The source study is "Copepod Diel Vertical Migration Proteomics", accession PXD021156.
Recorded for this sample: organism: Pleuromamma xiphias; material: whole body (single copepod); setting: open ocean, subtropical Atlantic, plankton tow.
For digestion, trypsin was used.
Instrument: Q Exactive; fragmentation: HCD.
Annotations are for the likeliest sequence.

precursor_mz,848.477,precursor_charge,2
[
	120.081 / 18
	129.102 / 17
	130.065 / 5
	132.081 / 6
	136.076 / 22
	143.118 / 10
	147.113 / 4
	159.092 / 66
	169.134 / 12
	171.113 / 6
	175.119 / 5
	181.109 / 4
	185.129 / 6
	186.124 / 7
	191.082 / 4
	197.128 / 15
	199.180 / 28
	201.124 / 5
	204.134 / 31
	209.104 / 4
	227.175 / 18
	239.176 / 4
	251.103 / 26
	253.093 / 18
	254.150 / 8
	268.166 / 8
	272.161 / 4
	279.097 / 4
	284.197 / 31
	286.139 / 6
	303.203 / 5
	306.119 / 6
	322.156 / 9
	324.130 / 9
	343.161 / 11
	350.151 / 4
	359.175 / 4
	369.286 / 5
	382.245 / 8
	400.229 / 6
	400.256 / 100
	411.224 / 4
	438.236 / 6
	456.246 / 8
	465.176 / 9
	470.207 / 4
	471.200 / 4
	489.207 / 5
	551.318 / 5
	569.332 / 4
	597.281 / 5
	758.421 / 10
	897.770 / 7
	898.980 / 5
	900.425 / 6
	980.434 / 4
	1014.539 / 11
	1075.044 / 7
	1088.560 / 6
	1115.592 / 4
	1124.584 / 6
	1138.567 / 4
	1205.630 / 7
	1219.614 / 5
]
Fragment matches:
- y4, 400.256
- b3, 284.197
- y2, 204.134
- a2, 199.180
- b2, 227.175
- y1-H2O, 129.102
- internal GLGD, 343.161
- y11, 1014.539
- y8, 758.421
- y4-H2O, 382.245
- internal GIP, 268.166
- internal PVG, 254.150
- y2-H2O, 186.124
- internal LGD, 286.139
- b6-H2O, 551.318
- y3, 303.203
- y1, 147.113
- b6, 569.332
- internal GMGI, 359.175
Match: ILGLGDLGAQGMGIPVGK
Conf.: 0.99
Modified residues: none | Formula: C75H130N20O22S | Calculated monoisotopic mass: 1694.9389 Da | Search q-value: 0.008 | Precursor neutral mass: 1694.939 Da